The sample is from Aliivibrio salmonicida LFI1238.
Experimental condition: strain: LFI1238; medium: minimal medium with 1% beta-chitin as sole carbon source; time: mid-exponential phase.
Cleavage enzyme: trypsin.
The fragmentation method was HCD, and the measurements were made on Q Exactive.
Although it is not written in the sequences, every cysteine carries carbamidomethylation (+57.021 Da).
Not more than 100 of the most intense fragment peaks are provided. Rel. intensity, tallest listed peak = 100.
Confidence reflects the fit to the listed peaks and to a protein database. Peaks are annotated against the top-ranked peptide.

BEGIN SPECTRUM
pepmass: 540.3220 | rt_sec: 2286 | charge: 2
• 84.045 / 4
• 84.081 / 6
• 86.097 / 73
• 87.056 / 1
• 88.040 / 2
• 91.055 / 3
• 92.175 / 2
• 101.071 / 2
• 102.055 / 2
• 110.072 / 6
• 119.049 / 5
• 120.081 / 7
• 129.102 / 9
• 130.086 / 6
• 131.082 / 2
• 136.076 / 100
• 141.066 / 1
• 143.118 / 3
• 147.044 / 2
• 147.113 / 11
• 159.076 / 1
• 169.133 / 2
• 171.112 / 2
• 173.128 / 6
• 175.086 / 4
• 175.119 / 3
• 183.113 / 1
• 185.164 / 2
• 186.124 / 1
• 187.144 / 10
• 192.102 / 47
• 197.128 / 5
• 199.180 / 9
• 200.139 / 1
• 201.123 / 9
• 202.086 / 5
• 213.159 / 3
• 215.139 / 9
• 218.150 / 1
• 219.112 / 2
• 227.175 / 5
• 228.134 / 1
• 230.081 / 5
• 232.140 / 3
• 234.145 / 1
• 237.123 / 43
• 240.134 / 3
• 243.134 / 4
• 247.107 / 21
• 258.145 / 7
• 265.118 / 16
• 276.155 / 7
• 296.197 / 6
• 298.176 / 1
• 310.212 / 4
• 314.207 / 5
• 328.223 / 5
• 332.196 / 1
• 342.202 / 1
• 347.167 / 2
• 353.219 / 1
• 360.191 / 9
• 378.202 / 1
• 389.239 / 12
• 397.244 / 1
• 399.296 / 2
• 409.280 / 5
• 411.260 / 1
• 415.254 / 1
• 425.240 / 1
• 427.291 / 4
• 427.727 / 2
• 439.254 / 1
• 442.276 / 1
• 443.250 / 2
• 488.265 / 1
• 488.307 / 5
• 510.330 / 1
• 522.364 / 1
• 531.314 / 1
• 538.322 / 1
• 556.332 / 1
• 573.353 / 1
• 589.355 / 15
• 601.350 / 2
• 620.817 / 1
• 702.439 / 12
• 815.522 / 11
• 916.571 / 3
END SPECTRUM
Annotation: [(147.113, "y1"), (276.155, "y2"), (389.239, "y3"), (488.307, "y4"), (589.355, "y5"), (702.439, "y6"), (815.522, "y7"), (916.571, "y8"), (265.118, "b2"), (378.202, "b3"), (129.102, "y1-H2O"), (130.086, "y1-NH3"), (258.145, "y2-H2O"), (247.107, "b2-H2O"), (360.191, "b3-H2O"), (237.123, "a2"), (531.314, "parent-H2O^2+"), (173.128, "int TV-CO"), (183.113, "int TV-H2O"), (185.164, "int VL-CO"), (187.144, "int TL-CO"), (197.128, "int TL-H2O"), (199.180, "int LI-CO"), (201.123, "int TV"), (213.159, "int VL"), (215.139, "int TL"), (227.175, "int LI"), (243.134, "int LE"), (296.197, "int ITV-H2O"), (310.212, "int TLI-H2O"), (314.207, "int ITV"), (328.223, "int TLI"), (342.202, "int VLE"), (427.291, "int LITV"), (443.250, "int TVLE"), (84.045, "immonium E-H2O"), (84.081, "immonium K-NH3"), (86.097, "immonium L/I"), (102.055, "immonium E"), (136.076, "immonium Y")]
Potential peptides:
- YTLITVLEK - near certain, 99%
Calculated monoisotopic mass: 1078.6274 Da
Precursor mass error: +1.9 ppm
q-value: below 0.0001
Protein: Valine--tRNA ligase (valS, B6EMT0)
Taxon: Aliivibrio salmonicida
Measured neutral mass: 1078.629 Da